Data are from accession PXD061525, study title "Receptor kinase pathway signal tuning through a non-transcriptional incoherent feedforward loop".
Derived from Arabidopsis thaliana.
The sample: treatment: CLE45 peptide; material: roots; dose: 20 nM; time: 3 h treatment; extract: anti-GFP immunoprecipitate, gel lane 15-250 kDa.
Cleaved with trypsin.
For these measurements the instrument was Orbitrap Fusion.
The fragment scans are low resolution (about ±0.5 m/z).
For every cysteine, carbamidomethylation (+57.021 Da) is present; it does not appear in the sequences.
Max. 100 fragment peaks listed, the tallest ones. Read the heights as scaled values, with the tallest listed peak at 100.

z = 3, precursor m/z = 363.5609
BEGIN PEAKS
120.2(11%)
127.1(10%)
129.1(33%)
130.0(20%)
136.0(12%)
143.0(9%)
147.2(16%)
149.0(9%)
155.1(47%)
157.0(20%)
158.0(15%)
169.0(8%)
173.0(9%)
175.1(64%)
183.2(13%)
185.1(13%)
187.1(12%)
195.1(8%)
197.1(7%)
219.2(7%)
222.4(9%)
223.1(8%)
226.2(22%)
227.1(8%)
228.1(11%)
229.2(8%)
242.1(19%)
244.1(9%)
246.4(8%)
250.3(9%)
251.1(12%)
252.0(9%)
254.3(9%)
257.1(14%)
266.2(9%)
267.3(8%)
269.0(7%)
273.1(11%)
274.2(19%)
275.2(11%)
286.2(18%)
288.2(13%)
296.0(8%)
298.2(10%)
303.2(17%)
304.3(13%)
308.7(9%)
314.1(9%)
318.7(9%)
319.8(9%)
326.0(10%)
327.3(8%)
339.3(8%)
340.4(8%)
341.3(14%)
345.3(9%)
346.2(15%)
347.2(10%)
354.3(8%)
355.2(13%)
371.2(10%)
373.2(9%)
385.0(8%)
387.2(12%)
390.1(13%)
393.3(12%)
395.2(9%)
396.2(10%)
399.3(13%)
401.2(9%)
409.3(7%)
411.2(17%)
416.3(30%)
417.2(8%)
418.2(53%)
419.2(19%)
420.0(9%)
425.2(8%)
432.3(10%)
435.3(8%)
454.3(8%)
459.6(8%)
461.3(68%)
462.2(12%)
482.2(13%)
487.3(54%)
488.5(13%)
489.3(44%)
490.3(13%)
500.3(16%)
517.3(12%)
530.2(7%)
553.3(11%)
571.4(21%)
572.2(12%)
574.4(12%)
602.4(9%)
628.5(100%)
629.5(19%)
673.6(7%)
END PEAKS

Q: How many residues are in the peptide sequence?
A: Peptide length = 9 residues.

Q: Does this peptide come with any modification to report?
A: No, none.

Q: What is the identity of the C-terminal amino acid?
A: Arginine [R].

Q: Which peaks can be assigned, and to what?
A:
- 175.1: y1 +R
- 303.2: y2 +K
- 416.3: y3 +I
- 487.3: y4 +A
- 393.3: y7++ +NAL
- 418.2: b3 +RFN
- 489.3: b4 +A
- 602.4: b5 +L
- 401.2: b3-NH3
- 129.1: a1
- 286.2: b2-H2O or y2-NH3
- 417.2: y3 isotope
- 419.2: b3 isotope
- 488.5: y4 isotope
- 490.3: b4 isotope

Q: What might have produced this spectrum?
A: RFNALAIKR
How sure: 0.99